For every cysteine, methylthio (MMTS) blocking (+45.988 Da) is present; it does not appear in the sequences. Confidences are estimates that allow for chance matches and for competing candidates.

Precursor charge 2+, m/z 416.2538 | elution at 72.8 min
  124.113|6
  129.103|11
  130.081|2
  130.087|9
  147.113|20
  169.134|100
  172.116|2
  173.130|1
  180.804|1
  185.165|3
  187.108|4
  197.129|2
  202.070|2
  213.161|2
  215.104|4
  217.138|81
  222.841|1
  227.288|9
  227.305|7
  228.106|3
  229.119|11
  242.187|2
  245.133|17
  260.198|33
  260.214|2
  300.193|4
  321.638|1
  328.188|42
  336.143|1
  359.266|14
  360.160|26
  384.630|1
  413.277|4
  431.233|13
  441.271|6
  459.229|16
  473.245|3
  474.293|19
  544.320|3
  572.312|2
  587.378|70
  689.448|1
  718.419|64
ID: LMLDVIK 0.99
Theoretical neutral mass: 830.4936 Da
Explained intensity: 74%
Bond coverage: 6 of 6
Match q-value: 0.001
Measured neutral mass: 830.493 Da
Residues whose order the peaks leave open: none
Explained peaks: 147.113 [y1+]; 260.198 [y2+]; 359.266 [y3+]; 474.293 [y4+]; 587.378 [y5+]; 718.419 [y6+]; 245.133 [b2+]; 473.245 [b4+]; 572.312 [b5+]; 129.103 [y1-H2O+]; 130.087 [y1-NH3+]; 242.187 [y2-H2O+]; 217.138 [a2+]; 544.320 [a5+]; 185.165 [VI-CO internal]; 187.108 [DV-CO internal]; 213.161 [VI internal]; 215.104 [DV internal]; 229.119 [LD internal]; 328.188 [LDV internal]; 360.160 [MLD internal]; 441.271 [LDVI internal]; 459.229 [MLDV internal]

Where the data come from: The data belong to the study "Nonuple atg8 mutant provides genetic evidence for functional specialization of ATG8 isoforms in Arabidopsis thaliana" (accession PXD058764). Sample origin: Arabidopsis thaliana. The sample: strain: Col-0; material: seedlings, 7-day-old; extract: streptavidin pull-down of biotinylated proteins, on-bead trypsin digest. Digestion was done with trypsin. Spectra from Orbitrap Exploris 480, fragmentation method HCD.